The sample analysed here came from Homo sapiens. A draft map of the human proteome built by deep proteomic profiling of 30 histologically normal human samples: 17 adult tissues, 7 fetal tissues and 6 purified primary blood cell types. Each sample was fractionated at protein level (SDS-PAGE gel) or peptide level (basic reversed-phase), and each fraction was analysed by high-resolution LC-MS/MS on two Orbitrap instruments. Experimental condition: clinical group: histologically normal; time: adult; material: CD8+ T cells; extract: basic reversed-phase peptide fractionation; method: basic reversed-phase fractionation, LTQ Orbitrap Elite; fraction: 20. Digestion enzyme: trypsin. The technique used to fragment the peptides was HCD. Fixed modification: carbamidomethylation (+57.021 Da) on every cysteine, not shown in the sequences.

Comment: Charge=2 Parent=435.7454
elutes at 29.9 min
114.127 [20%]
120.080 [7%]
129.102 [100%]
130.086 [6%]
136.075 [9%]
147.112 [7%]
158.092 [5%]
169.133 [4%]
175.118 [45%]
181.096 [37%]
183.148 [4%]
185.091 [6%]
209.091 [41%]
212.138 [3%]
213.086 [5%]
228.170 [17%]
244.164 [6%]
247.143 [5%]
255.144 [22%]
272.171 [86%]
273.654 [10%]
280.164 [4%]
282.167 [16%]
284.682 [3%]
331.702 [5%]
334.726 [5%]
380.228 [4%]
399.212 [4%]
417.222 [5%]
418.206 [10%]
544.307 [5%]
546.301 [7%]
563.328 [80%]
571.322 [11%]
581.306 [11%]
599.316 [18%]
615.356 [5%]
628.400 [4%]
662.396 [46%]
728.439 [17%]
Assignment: (-17.03)-QPVKYPR
Reliability: 0.99
Modifications: cyclisation to pyroglutamate on the N-terminus
Elemental formula: C41H63N11O10
Calculated mass: 869.4759 Da
Intensity explained: 69%
Backbone bonds with an ion: 5 of 6
Protein match: GEM-interacting protein (GMIP, Q9P107)
Precursor neutral mass: 869.476 Da
Residues whose order the peaks leave open: K4-Y5
Explained peaks: 175.12 = y1; 272.17 = y2; 563.33 = y4; 282.17 = y4 2+; 662.40 = y5; 331.70 = y5 2+; 380.23 = y6 2+; 209.09 = b2; 599.32 = b5; 158.09 = y1-NH3; 255.14 = y2-NH3; 417.22 = y3-H2O; 418.21 = y3-NH3; 546.30 = y4-NH3; 273.65 = y4-NH3 2+; 581.31 = b5-H2O; 181.10 = a2; 280.16 = a3; 571.32 = a5; 228.17 = int VK; 136.08 = immonium Y